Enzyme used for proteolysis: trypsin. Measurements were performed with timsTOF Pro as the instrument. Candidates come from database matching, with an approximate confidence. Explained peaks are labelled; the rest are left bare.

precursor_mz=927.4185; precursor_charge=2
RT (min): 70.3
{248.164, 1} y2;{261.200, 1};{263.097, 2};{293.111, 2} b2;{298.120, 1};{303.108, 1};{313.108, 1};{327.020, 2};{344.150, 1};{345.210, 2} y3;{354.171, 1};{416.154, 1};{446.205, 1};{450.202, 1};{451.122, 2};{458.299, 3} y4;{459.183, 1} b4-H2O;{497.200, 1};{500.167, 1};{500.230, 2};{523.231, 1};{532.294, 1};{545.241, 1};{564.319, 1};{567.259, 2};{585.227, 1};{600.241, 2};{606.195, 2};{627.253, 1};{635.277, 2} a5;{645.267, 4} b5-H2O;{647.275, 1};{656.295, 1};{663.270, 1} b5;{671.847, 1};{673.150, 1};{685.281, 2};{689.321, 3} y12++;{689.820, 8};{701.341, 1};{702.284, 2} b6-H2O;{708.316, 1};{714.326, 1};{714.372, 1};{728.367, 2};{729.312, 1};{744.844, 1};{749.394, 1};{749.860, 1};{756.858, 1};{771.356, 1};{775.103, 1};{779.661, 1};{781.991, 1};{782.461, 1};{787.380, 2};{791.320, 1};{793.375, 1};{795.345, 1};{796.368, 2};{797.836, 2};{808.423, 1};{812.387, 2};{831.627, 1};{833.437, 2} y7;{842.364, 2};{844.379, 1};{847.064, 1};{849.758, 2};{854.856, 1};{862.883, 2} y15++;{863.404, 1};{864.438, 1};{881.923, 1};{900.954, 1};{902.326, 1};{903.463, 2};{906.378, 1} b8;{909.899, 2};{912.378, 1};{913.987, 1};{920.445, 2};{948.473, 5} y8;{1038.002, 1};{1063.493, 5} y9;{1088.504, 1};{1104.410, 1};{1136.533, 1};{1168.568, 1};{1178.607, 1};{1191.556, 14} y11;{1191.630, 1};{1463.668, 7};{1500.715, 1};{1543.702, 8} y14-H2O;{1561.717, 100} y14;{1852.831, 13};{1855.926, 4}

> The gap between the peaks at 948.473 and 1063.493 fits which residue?
Subtraction gives 115.020, which matches the residue mass of aspartate (D) (115.027).

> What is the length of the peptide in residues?
Its length is 16 residues.

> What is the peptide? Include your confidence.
{"EYPSWGADDLM(+15.99)DLPTK": "99%"}

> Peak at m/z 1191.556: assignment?
That's y11 at m/z 1191.556, in other words the last 11 residues (GADDLMDLPTK), charge 1+.

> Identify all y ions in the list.
y2, y3, y4, y7, y8, y9, y11, y12, y14 and y15.

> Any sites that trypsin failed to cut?
Count: 0.

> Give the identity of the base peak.
Ion y14 is the peak at m/z 1561.717: the last 14 residues (PSWGADDLMDLPTK), charge 1+.